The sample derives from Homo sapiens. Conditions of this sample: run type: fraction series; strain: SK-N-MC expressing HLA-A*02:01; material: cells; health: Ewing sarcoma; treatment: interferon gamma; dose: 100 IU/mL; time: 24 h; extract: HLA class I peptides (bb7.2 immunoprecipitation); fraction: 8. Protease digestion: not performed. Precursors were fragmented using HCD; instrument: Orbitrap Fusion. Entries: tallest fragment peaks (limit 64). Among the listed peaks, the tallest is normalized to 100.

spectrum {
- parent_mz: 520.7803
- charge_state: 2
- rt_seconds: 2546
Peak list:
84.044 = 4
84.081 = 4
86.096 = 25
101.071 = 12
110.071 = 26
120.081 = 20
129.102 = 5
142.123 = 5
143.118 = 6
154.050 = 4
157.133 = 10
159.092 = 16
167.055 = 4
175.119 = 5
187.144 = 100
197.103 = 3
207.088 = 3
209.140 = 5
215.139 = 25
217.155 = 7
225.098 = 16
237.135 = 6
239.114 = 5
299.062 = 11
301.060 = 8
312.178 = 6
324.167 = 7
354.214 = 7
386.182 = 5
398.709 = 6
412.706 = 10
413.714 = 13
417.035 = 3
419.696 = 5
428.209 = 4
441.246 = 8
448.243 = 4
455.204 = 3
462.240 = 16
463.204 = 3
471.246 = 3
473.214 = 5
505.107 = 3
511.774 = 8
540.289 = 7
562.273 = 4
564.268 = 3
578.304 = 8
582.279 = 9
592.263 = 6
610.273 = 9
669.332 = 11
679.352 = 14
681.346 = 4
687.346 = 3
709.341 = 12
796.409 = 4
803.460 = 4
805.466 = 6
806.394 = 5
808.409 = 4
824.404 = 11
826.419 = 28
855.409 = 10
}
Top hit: TLFTHSHVV [very high, 99%]
Theoretical neutral mass: 1039.5451 Da
Mass error: +0.9 ppm
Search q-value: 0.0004
Source protein: Serine/threonine-protein kinase 36 (STK36, Q9NRP7)
Precursor neutral mass: 1039.546 Da
Fragment assignments:
- 86.10: immonium L/I
- 110.07: immonium H
- 120.08: immonium F
- 187.14: a2
- 197.10: int(HS-CO)
- 207.09: int(HS-H2O)
- 209.14: int(HV-CO)
- 215.14: b2
- 217.16: y2
- 225.10: int(HS)
- 237.14: int(HV)
- 239.11: int(TH)
- 324.17: int(SHV)
- 354.21: y3
- 386.18: int(FTH)
- 412.71: b7++
- 413.71: y7++
- 441.25: y4
- 462.24: b8++
- 463.20: int(THSH)
- 473.21: int(FTHS)
- 511.77: precursor-H2O++
- 578.30: y5
- 669.33: b6-H2O
- 679.35: y6
- 687.35: b6
- 796.41: a7
- 806.39: b7-H2O
- 808.41: y7-H2O
- 824.40: b7
- 826.42: y7